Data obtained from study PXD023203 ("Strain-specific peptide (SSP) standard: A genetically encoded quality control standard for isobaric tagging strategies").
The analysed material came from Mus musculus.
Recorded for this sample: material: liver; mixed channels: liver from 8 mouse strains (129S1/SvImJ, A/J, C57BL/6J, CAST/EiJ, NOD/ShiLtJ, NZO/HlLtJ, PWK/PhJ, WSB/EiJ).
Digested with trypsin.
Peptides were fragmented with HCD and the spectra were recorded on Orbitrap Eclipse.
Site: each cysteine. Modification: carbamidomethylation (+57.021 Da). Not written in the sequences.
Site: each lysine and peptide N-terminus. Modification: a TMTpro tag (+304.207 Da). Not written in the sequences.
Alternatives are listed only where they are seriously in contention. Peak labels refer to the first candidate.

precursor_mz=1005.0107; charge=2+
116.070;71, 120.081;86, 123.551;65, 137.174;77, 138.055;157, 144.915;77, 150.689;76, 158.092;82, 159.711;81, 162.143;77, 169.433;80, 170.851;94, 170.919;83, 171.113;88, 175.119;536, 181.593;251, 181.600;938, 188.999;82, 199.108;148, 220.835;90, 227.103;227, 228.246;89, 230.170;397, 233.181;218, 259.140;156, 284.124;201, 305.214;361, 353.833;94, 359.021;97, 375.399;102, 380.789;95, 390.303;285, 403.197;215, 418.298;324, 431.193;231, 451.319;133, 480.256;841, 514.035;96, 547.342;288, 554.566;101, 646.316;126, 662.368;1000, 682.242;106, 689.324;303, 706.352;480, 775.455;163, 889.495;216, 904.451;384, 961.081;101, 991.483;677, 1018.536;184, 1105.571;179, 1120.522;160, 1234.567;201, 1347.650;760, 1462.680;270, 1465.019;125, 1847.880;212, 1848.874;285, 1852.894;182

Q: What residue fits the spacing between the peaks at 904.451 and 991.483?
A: The residue matching the gap of 87.032 is serine (S), residue mass 87.032.

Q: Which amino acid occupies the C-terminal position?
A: Arginine, symbol R.

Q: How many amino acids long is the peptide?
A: The peptide is 15 residues long.

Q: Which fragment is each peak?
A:
| m/z | ion |
|---|---|
| 175.119 | y1 |
| 480.256 | y4 |
| 706.352 | y6 |
| 904.451 | y8 |
| 991.483 | y9 |
| 1120.522 | y10 |
| 1234.567 | y11 |
| 1347.650 | y12 |
| 1462.680 | y13 |
| 418.298 | b1 |
| 547.342 | b2 |
| 662.368 | b3 |
| 775.455 | b4 |
| 889.495 | b5 |
| 1018.536 | b6 |
| 1105.571 | b7 |
| 158.092 | y1-NH3 |
| 259.140 | y2-NH3 |
| 689.324 | y6-NH3 |
| 390.303 | a1 |
| 171.113 | internal-PT-CO |
| 199.108 | internal-PT |
| 227.103 | internal-PE |
| 284.124 | internal-PEG |
| 431.193 | internal-PEGF |
| 120.081 | imm. F |
| 305.214 | tag ion |

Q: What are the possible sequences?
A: LEDINESPTPEGFTR (secure)